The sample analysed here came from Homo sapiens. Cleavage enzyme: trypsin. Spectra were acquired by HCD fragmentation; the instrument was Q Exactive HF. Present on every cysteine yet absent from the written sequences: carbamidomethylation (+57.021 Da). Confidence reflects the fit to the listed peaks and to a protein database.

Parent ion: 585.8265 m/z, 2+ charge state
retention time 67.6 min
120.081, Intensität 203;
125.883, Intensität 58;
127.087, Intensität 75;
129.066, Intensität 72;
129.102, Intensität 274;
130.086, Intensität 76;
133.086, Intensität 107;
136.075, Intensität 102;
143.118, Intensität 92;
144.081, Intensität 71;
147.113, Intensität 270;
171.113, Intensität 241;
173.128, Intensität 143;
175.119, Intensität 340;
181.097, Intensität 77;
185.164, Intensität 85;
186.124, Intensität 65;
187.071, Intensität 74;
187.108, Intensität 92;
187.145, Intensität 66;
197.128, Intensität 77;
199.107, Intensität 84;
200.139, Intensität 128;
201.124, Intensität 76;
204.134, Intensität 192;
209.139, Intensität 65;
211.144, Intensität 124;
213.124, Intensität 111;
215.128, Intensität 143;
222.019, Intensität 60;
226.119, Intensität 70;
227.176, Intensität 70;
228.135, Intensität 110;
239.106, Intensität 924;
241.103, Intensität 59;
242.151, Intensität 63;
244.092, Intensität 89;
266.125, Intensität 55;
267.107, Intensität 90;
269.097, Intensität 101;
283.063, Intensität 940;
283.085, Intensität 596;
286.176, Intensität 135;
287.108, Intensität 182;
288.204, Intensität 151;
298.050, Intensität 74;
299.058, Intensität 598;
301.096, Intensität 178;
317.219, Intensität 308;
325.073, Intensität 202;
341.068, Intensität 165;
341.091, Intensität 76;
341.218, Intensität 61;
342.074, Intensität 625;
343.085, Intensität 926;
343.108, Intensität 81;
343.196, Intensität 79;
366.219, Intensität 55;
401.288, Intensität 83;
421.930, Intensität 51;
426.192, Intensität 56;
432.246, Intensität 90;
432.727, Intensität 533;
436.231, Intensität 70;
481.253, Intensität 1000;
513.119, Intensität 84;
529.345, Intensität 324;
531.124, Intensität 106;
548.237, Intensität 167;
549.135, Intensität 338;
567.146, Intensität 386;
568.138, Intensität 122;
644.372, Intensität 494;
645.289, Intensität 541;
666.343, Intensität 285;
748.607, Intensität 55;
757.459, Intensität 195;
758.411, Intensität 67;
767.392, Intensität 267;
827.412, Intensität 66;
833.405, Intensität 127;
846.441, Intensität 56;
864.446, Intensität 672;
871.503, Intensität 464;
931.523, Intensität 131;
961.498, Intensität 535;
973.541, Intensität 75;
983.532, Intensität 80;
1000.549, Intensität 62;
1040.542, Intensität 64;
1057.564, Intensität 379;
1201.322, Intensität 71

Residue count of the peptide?
Length: 10 residues.

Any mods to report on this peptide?
No, none to report.

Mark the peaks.
- 143.118: a2
- 171.113: b2
- 175.119: y1
- 288.204: y2
- 401.288: y3
- 529.345: y4
- 644.372: y5
- 757.459: y6
- 871.503: y7
- 1000.549: y8
- 1040.542: y9-NH3
- 1057.564: y9

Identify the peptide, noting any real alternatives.
* LGENLDQILR: almost certain, 99%

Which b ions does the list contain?
b2.